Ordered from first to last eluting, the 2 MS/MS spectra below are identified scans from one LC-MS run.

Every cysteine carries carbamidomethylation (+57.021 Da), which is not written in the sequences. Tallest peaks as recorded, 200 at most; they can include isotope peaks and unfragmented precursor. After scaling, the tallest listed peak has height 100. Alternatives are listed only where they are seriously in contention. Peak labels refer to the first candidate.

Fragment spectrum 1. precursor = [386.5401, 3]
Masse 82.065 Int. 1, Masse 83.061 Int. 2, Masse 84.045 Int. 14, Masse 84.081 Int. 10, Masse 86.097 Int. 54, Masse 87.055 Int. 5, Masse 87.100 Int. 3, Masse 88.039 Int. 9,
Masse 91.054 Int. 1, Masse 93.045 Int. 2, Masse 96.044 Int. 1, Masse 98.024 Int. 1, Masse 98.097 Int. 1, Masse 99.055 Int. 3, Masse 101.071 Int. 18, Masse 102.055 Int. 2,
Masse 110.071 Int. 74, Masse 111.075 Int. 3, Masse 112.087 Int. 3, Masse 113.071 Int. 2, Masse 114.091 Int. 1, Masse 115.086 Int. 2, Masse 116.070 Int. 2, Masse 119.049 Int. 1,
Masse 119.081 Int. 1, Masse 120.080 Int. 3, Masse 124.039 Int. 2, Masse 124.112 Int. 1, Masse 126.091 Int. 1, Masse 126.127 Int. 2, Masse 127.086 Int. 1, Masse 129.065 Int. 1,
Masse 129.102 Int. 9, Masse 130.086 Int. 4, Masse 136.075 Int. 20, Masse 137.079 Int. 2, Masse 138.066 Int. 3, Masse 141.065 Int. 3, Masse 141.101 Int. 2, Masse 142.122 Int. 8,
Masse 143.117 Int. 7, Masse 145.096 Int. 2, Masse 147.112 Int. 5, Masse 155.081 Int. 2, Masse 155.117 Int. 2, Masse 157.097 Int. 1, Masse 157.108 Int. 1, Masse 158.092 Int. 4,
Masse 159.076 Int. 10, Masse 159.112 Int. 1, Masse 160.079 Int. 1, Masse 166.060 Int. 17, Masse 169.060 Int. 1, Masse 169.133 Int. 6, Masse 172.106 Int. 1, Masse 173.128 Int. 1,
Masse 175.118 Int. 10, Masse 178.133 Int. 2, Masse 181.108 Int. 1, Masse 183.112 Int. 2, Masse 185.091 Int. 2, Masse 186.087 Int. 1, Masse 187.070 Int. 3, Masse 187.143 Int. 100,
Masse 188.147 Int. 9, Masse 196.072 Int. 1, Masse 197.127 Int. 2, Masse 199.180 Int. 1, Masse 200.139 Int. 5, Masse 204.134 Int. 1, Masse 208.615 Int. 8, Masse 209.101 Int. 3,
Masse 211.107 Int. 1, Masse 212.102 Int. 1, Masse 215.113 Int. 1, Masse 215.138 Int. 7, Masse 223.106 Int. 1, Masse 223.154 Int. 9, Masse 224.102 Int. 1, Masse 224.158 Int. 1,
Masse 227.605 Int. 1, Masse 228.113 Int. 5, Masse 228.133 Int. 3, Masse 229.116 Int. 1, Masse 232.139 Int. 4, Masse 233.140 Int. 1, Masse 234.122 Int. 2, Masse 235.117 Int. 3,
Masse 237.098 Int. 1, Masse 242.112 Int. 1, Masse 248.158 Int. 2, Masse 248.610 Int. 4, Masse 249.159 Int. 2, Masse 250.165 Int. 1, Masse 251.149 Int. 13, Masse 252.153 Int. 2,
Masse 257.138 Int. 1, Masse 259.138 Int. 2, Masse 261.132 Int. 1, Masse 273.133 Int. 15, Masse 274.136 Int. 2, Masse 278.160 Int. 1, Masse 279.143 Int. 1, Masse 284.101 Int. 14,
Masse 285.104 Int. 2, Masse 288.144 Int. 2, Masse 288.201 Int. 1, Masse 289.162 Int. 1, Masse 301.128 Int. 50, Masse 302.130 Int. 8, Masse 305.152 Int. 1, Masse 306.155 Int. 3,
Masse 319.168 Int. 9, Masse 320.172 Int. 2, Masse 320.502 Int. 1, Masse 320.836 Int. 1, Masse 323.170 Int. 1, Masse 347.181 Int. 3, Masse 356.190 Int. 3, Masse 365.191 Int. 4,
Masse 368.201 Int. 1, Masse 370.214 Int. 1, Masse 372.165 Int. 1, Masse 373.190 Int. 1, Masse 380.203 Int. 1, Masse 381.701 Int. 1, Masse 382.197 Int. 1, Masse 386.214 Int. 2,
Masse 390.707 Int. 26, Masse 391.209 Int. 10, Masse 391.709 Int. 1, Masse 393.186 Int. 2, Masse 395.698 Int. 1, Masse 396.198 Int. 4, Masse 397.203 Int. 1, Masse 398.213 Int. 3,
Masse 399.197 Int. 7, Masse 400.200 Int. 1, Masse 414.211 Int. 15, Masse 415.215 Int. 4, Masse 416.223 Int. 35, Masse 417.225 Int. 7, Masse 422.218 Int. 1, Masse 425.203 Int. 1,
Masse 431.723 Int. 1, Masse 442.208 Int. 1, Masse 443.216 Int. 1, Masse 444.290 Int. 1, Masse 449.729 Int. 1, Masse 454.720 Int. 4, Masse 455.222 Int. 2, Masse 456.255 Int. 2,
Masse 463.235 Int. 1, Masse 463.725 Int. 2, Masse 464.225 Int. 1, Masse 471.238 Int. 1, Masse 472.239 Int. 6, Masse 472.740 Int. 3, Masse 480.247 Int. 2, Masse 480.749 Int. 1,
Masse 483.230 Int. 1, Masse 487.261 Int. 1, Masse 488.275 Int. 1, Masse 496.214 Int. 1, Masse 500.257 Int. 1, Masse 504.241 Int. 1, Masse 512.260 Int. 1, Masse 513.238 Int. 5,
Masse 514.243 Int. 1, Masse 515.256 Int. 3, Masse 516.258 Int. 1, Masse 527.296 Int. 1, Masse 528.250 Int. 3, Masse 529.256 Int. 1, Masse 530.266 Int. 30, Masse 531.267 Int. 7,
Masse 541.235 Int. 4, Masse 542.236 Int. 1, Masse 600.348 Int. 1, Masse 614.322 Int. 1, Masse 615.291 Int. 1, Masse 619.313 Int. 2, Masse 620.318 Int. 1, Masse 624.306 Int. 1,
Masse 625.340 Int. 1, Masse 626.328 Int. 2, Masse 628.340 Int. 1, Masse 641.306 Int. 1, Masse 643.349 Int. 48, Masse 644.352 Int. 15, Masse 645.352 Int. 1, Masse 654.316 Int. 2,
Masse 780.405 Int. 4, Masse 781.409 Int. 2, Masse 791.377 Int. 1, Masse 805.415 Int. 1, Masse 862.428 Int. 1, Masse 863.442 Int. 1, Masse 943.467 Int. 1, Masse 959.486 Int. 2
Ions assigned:
175.118  y1
232.139  y2
319.168  y3
416.223  y4
208.615  y4^2
530.266  y5
643.349  y6
780.405  y7
390.707  y7^2
943.467  y8
472.239  y8^2
215.138  b2
515.256  b4
628.340  b5
157.108  y1-H2O
158.092  y1-NH3
215.113  y2-NH3
398.213  y4-H2O
399.197  y4-NH3
512.260  y5-H2O
513.238  y5-NH3
625.340  y6-H2O
626.328  y6-NH3
381.701  y7-H2O^2
382.197  y7-NH3^2
463.235  y8-H2O^2
463.725  y8-NH3^2
197.127  b2-H2O
187.143  a2
487.261  a4
600.348  a5
157.097  int(PS-CO)
185.091  int(PS)
200.139  int(LN-CO)
212.102  int(NP)
223.154  int(HL-CO)
224.102  int(PSG-H2O)
228.133  int(LN)
242.112  int(PSG)
251.149  int(HL)
273.133  int(YH-CO)
301.128  int(YH)
365.191  int(HLN)
414.211  int(IYH)
527.296  int(IYHL)
528.250  int(YHLN)
86.097  imm L/I
87.055  imm N
110.071  imm H
112.087  imm R-NH3
136.075  imm Y
87.100  imm L/I M+1
111.075  imm H M+1
137.079  imm Y M+1
188.147  a2 M+1
224.158  int(HL-CO) M+1
233.140  y2 M+1
252.153  int(HL) M+1
274.136  int(YH-CO) M+1
302.130  int(YH) M+1
320.172  y3 M+1
391.209  y7^2 M+1
391.709  y7^2 M+2
400.200  y4-NH3 M+1
415.215  int(IYH) M+1
417.225  y4 M+1
464.225  y8-NH3^2 M+1
472.740  y8^2 M+1
514.243  y5-NH3 M+1
516.258  b4 M+1
529.256  int(YHLN) M+1
531.267  y5 M+1
644.352  y6 M+1
645.352  y6 M+2
781.409  y7 M+1
First choice: TIYHLNPSGR
Confidence: 0.99
Calculated mass: 1156.5989 Da
Residues the ladder does not order: T1-I2
Probably mixed in: DANILHPAHPGSVYHATK, 5+, precursor 386.40. Ions: y1 147.112, b2 187.070, y2 248.158, y4 456.255, y5 619.313, y7 805.415, y9 959.486

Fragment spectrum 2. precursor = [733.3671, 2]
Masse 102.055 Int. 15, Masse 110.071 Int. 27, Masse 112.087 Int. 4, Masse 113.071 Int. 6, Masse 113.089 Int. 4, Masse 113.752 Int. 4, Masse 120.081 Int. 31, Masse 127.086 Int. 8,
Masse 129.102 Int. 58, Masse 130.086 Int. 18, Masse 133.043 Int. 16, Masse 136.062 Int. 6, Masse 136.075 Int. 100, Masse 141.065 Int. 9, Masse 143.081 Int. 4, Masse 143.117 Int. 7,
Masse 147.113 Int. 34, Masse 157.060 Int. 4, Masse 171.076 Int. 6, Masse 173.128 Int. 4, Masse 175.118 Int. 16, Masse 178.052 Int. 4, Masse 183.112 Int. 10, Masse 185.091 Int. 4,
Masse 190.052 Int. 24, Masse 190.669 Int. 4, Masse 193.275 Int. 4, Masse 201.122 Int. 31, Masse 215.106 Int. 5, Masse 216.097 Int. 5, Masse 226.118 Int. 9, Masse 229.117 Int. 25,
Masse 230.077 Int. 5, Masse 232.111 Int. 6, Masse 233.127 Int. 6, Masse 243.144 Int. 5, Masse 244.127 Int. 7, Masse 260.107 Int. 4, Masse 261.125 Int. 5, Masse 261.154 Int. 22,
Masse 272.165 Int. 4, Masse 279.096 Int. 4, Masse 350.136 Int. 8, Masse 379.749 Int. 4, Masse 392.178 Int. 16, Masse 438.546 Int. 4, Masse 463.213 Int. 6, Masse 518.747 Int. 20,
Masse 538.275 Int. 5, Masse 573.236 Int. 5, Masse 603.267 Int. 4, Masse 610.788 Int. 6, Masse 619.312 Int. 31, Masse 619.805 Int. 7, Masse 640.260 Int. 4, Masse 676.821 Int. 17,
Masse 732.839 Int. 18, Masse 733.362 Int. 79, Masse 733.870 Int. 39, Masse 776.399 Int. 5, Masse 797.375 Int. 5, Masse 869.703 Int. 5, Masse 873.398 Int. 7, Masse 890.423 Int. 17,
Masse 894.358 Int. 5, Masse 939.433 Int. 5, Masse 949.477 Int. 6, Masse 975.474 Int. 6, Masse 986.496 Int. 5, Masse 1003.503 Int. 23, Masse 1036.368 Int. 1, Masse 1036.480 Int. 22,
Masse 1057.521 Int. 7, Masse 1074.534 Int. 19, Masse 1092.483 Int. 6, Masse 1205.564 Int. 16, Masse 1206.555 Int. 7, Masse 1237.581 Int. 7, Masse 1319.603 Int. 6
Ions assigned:
147.113  y1
261.154  y2
890.423  y7
1003.503  y8
1074.534  y9
1237.581  y10
619.312  y10^2
676.821  y11^2
229.117  b2
392.178  b3
463.213  b4
1205.564  b10
1319.603  b11
129.102  y1-H2O
130.086  y1-NH3
243.144  y2-H2O
244.127  y2-NH3
873.398  y7-NH3
986.496  y8-NH3
1057.521  y9-NH3
610.788  y10-NH3^2
201.122  a2
733.362  prec^2
279.096  int(DY)
102.055  imm E
112.087  imm R-NH3
136.075  imm Y
733.870  prec^2 M+1
First choice: LDYALSREQENK
Confidence: 0.99
Calculated mass: 1464.7209 Da
Residues the ladder does not order: S6-E10

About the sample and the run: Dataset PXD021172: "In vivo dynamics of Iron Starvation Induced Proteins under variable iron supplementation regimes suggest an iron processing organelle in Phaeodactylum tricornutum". The material is from Phaeodactylum tricornutum. Recorded for this sample: material: cells. Peptides were produced with trypsin as the protease. Acquired on Q Exactive Plus.